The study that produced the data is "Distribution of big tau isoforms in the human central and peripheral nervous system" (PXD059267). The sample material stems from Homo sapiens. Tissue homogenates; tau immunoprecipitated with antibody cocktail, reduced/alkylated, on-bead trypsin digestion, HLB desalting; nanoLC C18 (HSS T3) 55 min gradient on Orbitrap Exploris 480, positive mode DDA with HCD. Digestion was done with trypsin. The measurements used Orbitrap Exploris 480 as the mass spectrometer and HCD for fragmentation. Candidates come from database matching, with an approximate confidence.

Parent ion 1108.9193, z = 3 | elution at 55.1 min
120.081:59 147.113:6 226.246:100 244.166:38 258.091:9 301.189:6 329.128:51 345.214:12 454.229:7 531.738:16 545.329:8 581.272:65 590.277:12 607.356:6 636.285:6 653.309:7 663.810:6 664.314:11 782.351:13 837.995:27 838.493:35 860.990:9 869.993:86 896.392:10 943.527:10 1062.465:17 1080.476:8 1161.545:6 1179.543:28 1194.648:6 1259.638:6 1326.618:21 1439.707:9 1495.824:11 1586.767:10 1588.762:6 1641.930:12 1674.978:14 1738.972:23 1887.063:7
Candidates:
#1 C(cam)PAPNLEGGPSVFIFPPNIK(cam)DVLM(ox)ISLTPK (less likely)
#2 C(cam)PAPNLEGGPSVFIFPPNIKD(cam)VLM(ox)ISLTPK (less likely)
#3 C(cam)PAPNLEGGPSVFIFPP(ox)NIK(cam)DVLMISLTPK (less likely)
The peaks do not settle the modification site.
Measured neutral mass: 3323.736 Da
Identified fragments, taking the likeliest candidate:
y1	147.113
y2	244.166
y3	345.214
y5	545.329
y14	1641.930
y15	1738.972
y15^2	869.993
y16^2	943.527
b2	258.091
b3	329.128
b6	653.309
b7	782.351
b9	896.392
b11	1080.476
b12	1179.543
b13	1326.618
b14	1439.707
b15	1586.767
y15-CH4SO	1674.978
y15-CH4SO^2	837.995
y15-H2O^2	860.990
b6-NH3	636.285
b11-H2O	1062.465
b12-H2O	1161.545
int. PNLE	454.229
int. PPNIK(cam)	607.356
imm F	120.081
y15-CH4SO^2 isotope	838.493